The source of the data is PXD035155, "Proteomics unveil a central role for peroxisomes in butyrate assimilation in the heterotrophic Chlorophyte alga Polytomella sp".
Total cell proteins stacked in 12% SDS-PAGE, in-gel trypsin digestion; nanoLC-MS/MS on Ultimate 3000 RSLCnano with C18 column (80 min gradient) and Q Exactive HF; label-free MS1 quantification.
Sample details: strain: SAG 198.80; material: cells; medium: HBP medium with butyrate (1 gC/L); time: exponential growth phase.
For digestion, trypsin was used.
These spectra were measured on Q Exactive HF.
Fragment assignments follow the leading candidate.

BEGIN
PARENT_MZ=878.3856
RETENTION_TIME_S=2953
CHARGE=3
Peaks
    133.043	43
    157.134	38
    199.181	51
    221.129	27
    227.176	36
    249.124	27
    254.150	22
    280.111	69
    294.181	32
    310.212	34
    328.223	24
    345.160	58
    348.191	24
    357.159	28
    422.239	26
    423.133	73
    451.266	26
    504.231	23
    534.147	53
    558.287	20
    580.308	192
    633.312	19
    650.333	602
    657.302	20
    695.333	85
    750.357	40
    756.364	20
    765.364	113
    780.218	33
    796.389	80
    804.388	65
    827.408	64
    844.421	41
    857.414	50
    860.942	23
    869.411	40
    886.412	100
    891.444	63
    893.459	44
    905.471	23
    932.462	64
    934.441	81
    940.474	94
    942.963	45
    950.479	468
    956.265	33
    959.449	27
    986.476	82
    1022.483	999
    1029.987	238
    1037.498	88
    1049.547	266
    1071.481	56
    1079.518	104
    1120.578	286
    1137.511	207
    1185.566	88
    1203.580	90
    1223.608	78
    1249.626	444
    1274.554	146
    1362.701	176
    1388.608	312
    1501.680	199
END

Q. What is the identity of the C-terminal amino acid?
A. That is lysine (K).

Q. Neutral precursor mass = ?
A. (m/z − 1.00728) × 3 = 2632.135 Da.

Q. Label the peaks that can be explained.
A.
ion	m/z
y2 +FK	294.181
y3 +Q	422.239
y5 +PM	650.333
y6 +D	765.364
y7 +K	893.459
y8 +G	950.479
y9 +V	1049.547
y10 +A	1120.578
y11 +E	1249.626
y12 +I	1362.701
y15++ +EDM	869.411
b3 +ALC(cam)	345.160
y5-NH3	633.312
y8-H2O	932.462
a2	157.134
internal PMQ	357.159
internal C(cam)FD	423.133
internal PMQF	504.231
internal DC(cam)EE	534.147
C(cam) immonium	133.043

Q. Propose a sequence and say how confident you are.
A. {"ALC(cam)FDC(cam)EEDMIEAVGKDPMQFK": "very strong"}

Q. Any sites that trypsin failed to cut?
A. 1; cleavage was missed after K16.

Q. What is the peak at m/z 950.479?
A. Peak at m/z 950.479, assigned y8: the last 8 residues (GKDPMQFK), charge 1+.

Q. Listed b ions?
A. b3.

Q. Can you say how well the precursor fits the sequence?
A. By calculation the m/z is 878.3845, which means an error of +1.2 ppm.